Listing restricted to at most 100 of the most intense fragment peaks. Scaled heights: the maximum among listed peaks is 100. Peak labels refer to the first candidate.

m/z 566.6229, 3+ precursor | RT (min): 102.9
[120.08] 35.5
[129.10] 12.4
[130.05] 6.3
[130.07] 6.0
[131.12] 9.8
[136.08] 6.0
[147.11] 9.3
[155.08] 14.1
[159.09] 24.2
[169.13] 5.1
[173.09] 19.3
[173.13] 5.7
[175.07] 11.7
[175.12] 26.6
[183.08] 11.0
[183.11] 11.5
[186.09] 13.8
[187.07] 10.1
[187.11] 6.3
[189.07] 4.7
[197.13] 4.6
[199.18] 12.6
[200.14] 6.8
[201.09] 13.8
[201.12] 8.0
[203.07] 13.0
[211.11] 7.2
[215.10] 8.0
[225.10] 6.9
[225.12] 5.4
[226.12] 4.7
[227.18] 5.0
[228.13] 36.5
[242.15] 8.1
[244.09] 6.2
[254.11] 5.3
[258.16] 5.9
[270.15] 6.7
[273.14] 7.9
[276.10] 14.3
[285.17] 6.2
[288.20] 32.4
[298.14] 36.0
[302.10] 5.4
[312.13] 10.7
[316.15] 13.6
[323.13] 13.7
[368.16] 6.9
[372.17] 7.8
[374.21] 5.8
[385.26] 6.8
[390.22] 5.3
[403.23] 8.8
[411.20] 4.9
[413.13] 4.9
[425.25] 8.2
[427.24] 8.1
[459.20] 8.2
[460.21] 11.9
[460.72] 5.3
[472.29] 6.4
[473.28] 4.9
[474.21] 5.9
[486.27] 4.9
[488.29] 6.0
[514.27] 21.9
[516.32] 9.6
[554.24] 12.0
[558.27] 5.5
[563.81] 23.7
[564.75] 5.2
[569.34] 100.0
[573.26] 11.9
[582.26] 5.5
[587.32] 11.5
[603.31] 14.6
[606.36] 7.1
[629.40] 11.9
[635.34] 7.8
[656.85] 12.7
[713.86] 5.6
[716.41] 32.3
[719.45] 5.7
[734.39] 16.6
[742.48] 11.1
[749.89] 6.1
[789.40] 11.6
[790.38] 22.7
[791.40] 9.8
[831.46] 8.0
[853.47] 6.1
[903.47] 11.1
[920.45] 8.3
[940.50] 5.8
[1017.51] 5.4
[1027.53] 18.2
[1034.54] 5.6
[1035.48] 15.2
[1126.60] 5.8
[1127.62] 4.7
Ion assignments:
y1: 175.12
y2: 288.20
y3: 385.26
y4: 472.29
y5: 569.34
y5++: 285.17
y6: 716.41
y7: 853.47
y7++: 427.24
y8: 940.50
y9: 1027.53
y9++: 514.27
y10: 1126.60
y10++: 563.81
y11++: 656.85
y12++: 713.86
b2: 201.09
y4-NH3++: 228.13
b2-H2O: 183.08
b3-H2O: 254.11
b4-H2O: 368.16
b5-H2O: 554.24
a2: 173.09
int. SS: 175.07
int. AN: 186.09
int. VS: 187.11
int. SH: 225.10
int. SSH: 312.13
int. ANW: 372.17
int. VSSH: 411.20
int. SSHF: 459.20
immonium F: 120.08
immonium W: 159.09
ID: EAANWVSSHFPSPIR, 0.99
Mods: none; Calculated monoisotopic mass: 1696.8322 Da; Precursor mass error: +8.7 ppm; Backbone bonds with an ion: 13 of 14; Neutral mass: 1696.847 Da

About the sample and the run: organism=Mus musculus. FACS-sorted germ cells lysed in 5% SDS, reduced, alkylated, trypsin digested on S-Trap, StageTip desalted; nanoLC C18 120-min gradient, Q Exactive Plus data-dependent HCD top15, label-free quantification. Protease for the digest: trypsin. Instrument: Q Exactive Plus; fragmentation: HCD.